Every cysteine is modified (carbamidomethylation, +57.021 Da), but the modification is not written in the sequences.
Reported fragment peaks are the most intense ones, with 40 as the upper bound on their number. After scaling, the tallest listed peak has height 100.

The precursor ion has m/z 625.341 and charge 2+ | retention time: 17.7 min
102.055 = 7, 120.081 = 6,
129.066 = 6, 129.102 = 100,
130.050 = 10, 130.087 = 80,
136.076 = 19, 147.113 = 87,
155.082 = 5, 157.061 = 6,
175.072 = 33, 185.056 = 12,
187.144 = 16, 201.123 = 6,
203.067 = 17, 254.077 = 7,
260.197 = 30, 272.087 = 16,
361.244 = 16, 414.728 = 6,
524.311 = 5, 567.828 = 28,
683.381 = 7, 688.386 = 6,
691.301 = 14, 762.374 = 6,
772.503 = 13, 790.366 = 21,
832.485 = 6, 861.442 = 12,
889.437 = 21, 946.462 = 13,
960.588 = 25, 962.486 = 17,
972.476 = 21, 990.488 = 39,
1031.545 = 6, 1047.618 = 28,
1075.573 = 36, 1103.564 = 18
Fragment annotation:
y1-H2O: 129.102
y1-NH3: 130.087
y1: 147.113
a2: 175.072
b2-H2O: 185.056
internal-VT: 201.123
b2: 203.067
y2: 260.197
b3-H2O: 272.087
y3: 361.244
y10^2: 524.311
y11^2: 567.828
b7: 691.301
a8: 762.374
y7: 772.503
b8: 790.366
a9: 861.442
b9: 889.437
y9: 960.588
a10: 962.486
b10-H2O: 972.476
b10: 990.488
y10: 1047.618
a11: 1075.573
b11: 1103.564
Peptide: DSSSTGRVVTLK (99%)
Mods: none; Molecular formula: C51H92N16O20; Theoretical neutral mass: 1248.6674 Da; Bond coverage: 9 of 11; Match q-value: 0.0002; Stretches of unproven order: S4-T5, G6-R7

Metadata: Material from Mus musculus was analysed. Sample details: treatment: germ-free. Proteolytic enzyme: trypsin. Fragment ions were generated by HCD.